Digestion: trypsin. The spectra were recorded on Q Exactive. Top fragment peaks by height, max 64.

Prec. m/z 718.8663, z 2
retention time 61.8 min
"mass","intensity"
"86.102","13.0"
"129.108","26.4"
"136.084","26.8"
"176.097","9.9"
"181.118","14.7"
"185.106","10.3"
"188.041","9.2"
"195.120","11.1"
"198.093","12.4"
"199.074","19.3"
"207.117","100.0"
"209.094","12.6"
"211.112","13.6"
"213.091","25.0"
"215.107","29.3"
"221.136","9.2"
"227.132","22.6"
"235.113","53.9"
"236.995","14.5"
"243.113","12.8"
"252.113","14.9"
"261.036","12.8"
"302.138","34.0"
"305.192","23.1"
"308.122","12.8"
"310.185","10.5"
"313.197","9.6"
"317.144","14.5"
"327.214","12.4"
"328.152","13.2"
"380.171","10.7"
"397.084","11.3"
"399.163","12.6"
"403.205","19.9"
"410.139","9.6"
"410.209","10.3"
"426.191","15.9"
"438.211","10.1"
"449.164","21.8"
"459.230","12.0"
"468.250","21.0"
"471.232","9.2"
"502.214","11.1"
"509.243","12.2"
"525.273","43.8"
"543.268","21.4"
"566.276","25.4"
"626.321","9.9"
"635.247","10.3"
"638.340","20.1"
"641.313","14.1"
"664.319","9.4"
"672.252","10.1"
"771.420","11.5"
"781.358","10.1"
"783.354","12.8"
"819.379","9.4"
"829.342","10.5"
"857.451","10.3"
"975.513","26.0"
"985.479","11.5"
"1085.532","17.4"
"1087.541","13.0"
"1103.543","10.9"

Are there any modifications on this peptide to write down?
No modifications to list.

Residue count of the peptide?
Peptide length = 13 residues.

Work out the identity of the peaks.
y3 +SAK: 305.192
y4 +Y: 468.250
y5 +G: 525.273
y6 +I: 638.340
y9 +SSY: 975.513
y10 +Q: 1103.543
b2 +SF: 235.113
y10-H2O: 1085.532
y10-H2O^2+: 543.268
b7-H2O: 781.358
a2: 207.117
internal-GYS: 308.122

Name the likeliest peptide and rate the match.
SFVQSSYIGYSAK
Reliability: near certain, 99%

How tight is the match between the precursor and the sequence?
Since the calculated m/z is 718.8564, the error works out to +13.7 ppm.